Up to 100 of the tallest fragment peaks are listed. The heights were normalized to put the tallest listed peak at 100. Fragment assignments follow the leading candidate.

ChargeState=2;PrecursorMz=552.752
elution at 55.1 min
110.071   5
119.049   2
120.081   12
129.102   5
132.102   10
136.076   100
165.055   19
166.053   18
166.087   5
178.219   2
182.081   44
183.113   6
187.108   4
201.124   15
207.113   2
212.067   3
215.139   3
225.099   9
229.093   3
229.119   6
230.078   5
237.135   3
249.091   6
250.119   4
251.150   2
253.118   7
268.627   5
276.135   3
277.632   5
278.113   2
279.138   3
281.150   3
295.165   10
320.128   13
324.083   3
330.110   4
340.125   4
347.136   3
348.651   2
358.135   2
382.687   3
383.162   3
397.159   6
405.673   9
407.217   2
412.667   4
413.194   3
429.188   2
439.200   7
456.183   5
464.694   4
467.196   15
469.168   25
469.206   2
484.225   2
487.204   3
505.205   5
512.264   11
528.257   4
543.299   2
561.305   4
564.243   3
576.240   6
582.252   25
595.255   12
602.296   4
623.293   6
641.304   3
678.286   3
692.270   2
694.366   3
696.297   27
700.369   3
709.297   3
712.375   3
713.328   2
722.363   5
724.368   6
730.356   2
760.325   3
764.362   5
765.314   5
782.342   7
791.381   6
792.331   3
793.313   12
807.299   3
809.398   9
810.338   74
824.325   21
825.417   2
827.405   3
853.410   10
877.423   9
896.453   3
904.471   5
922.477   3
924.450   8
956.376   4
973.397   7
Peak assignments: 110.071 (H immonium) | 132.102 (y1) | 136.076 (Y immonium) | 225.099 (b2) | 229.093 (int NN) | 250.119 (int NY-CO) | 278.113 (int NY) | 295.165 (y2) | 340.125 (b3) | 348.651 (b6++) | 397.159 (b7-NH3++) | 405.673 (b7++) | 469.168 (b4) | 487.204 (b8++) | 564.243 (b5-H2O) | 582.252 (b5) | 678.286 (b6-H2O) | 696.297 (b6) | 782.342 (a7) | 792.331 (b7-H2O) | 793.313 (b7-NH3) | 810.338 (b7) | 956.376 (b8-NH3) | 973.397 (b8)
Candidate sequences:
#1 SHDEINNYL [secure]
Mods: none | Monoisotopic mass: 1103.4884 Da | Explained intensity: 44% | Bonds covered: 7 of 8 | From protein: Golgin subfamily B member 1 (GOLGB1, Q14789) | Protein positions: 1831-1839 | Species: Homo sapiens | Observed mass: 1103.489 Da
Further peaks fit a co-eluting peptide: TM(ox)AFQNDVY [z=2] - 182.081 (y1) | 249.091 (b2) | 281.150 (y2) | 320.128 (b3) | 467.196 (b4) | 595.255 (b5) | 709.297 (b6) | 824.325 (b7)

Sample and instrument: Sample from Homo sapiens. The peptides went into the measurement without being digested by a protease. MS2 spectra: HCD, acquired on Orbitrap Fusion Lumos.